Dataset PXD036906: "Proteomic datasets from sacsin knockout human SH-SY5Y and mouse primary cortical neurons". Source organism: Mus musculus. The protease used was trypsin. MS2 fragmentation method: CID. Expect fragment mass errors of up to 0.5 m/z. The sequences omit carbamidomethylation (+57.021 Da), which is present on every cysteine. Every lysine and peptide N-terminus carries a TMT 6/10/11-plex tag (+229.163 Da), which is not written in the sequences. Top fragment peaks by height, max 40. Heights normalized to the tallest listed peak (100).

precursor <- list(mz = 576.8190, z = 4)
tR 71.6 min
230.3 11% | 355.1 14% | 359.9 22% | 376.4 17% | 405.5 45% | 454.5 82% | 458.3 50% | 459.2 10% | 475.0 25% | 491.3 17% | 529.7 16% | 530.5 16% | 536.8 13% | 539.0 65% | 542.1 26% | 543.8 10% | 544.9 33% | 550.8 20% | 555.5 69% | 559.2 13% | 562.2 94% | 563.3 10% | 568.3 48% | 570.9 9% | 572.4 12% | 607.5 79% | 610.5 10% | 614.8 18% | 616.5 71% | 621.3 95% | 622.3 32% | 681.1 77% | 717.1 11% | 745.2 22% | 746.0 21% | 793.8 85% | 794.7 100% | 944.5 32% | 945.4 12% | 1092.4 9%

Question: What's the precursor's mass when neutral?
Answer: 2303.247 Da, i.e. (m/z − 1.00728) × 4.

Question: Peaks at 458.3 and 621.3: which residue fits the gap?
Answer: gap=163.0; residue=tyrosine (Y); residue mass=163.1

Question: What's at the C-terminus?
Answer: The residue is lysine (K).

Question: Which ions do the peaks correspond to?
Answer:
* 376.4 = y1+ +K
* 475.0 = y6++
* 539.0 = y7++ +Q
* 607.5 = y8++ +H
* 405.5 = y8+++
* 681.1 = y9++ +F
* 454.5 = y9+++
* 745.2 = y10++ +E
* 793.8 = y11++ +P
* 562.2 = y12+++ +P
* 616.5 = y13+++ +Y
* 458.3 = b2+ +ID
* 621.3 = b3+ +Y
* 944.5 = b6+ +PPE
* 614.8 = b8++ +FH
* 359.9 = y7+++ or b4++
* 572.4 = p-H2O++++
* 459.2 = b2+ isotope
* 622.3 = b3+ isotope
* 945.4 = b6+ isotope

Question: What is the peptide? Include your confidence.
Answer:
#1 IDYPPEFHQRPGYVK | 0.99

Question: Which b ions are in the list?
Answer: b2, b3, b6 and b8.